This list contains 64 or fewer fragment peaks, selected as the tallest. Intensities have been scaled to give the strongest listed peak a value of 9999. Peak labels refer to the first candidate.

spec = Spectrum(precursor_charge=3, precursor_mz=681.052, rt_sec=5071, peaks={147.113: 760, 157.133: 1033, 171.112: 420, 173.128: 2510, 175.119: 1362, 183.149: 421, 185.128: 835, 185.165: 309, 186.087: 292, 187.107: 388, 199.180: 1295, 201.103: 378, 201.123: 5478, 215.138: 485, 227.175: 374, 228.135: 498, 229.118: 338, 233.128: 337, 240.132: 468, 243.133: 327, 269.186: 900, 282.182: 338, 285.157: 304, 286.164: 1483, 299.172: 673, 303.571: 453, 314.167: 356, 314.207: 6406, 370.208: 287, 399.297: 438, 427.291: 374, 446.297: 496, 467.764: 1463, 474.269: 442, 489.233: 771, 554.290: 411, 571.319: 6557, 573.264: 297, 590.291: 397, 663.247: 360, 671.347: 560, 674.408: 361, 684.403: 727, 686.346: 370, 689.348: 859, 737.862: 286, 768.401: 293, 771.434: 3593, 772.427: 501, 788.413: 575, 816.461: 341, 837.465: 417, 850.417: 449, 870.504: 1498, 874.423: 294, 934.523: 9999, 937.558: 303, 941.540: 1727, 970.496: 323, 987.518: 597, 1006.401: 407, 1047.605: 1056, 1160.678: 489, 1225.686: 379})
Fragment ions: y1 at 175.12; y4 at 474.27; y5 at 571.32; y5 2+ at 286.16; y6 at 684.40; y7 at 771.43; y8 at 870.50; y9 at 941.54; y12 at 1225.69; b2 at 185.13; b3 at 299.17; b4 at 370.21; b6 at 590.29; b8 at 816.46; b10 at 987.52; y5-NH3 at 554.29; b6-NH3 at 573.26; b7-NH3 at 686.35; b10-NH3 at 970.50; a2 at 157.13; internal LNG at 285.16
Assignment: ALNAGYILNGLAVSIPGLER
Probability: 99%
Formula: C92H153N25O27
Calculated monoisotopic mass: 2040.1368 Da
Matched intensity: 35%
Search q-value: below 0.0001
From protein: Coatomer subunit gamma-1 (COPG1, P53620)
Residues: 541-560
Taxon: Bos taurus
Neutral mass: 2040.134 Da
Looks chimeric with: SLLIPYLDSLVK (2+), giving y1 at 147.11; b2 at 201.12; b3 at 314.21; b4 at 427.29; y4 at 446.30; y6 at 674.41; y8 at 934.52; y9 at 1047.61

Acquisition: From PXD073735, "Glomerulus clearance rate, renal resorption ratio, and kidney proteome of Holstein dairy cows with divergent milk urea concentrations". The sample was taken from Bos taurus. The sample: strain: German Holstein; material: kidney cortex and medulla; medium: total mixed ration, 15% crude protein. Protein digestion was performed with trypsin. Acquired on Q Exactive HF.